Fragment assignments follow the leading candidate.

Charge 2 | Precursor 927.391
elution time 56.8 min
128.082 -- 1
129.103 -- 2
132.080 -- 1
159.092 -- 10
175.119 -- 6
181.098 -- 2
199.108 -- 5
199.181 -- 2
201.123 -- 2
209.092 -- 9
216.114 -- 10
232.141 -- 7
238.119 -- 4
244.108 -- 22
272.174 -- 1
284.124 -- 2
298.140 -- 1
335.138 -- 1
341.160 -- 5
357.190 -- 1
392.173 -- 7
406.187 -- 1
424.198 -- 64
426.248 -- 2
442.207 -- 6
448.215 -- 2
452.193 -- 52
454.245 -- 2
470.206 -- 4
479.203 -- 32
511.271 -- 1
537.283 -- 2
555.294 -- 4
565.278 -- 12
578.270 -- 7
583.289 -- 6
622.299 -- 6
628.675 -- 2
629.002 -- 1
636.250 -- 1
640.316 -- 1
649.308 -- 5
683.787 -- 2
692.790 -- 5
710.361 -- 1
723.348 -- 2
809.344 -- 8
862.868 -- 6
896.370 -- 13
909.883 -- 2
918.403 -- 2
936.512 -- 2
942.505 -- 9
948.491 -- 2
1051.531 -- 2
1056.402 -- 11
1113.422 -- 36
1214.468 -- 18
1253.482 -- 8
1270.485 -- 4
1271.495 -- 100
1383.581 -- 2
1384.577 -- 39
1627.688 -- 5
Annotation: y1 +R (175.119), y2 +G (232.141), y3 +C[Carbamidomethyl] (392.173), y4 +S (479.203), y5 +V (578.270), y6 +A (649.308), y7 +C[Carbamidomethyl] (809.344), y8 +S (896.370), y9 +C[Carbamidomethyl] (1056.402), y10 +G (1113.422), y11 +T (1214.468), y12 +G (1271.495), y12^2 (636.250), y13 +L (1384.577), y13^2 (692.790), y15 +GW (1627.688), y16^2 +P (862.868), b3 +EPG (284.124), b4 +W (470.206), b5 +L (583.289), b6 +G (640.316), y12-18 (1253.482), y13-18^2 (683.787), b2-18 (209.092), b4-18 (452.193), b5-18 (565.278), b6-18 (622.299), b7-18 (723.348), a2 (199.108), a4 (442.207), a5 (555.294), internal-GW-28 (216.114), internal-GW (244.108), internal-PGW (341.160), internal-GWL (357.190), internal-PGWL (454.245), immonium W (159.092)
Peptide: EPGWLGTGC[Carbamidomethyl]SC[Carbamidomethyl]AVSC[Carbamidomethyl]GR, near certain
Modifications: carbamidomethylation on C9, carbamidomethylation on C11 and carbamidomethylation on C15 | Chemical formula: C74H116N24O26S3 | Theoretical neutral mass: 1852.7655 Da | Explained intensity: 80% | Protein match: Uncharacterized protein (F7D13_09610, A0ABX6EJZ5) | Position in protein: 104-120

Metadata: The sample originates from Methylocystis hydrogenophila. Protease: trypsin. The mass spectrometer was Q Exactive.